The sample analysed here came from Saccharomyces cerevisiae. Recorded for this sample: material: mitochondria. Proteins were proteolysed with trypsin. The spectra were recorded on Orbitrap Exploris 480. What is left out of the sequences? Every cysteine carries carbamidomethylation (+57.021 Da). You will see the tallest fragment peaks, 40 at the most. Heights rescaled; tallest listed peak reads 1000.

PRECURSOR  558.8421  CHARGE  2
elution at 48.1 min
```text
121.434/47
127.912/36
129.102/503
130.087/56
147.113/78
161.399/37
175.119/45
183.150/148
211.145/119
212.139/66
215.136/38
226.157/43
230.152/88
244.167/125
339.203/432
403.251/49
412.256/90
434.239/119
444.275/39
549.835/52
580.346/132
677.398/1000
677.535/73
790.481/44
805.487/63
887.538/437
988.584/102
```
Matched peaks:
ion	m/z
y1	147.113
y2	244.167
y4	412.256
y6	580.346
y7	677.398
y7++	339.203
y8	790.481
y9	887.538
y9++	444.275
y10	988.584
b2	230.152
y1-H2O	129.102
y1-NH3	130.087
y2-H2O	226.157
b2-H2O	212.139
p-H2O++	549.835
PL-CO internal	183.150
PL internal	211.145
PPAPA internal	434.239
Leading candidate: KTPLPPAPAPK
Confidence in the match: almost certain
Other candidates: none found
Precursor mass error: -0.6 ppm
Intensity explained: 90%
Bonds covered: 8 of 10
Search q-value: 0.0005
From protein: ADP,ATP carrier protein 2 (PET9, P18239)
Protein positions: 8-18
Species: Saccharomyces cerevisiae
Observed mass: 1115.670 Da
Stretches of unproven order: P6-A7, P8-A9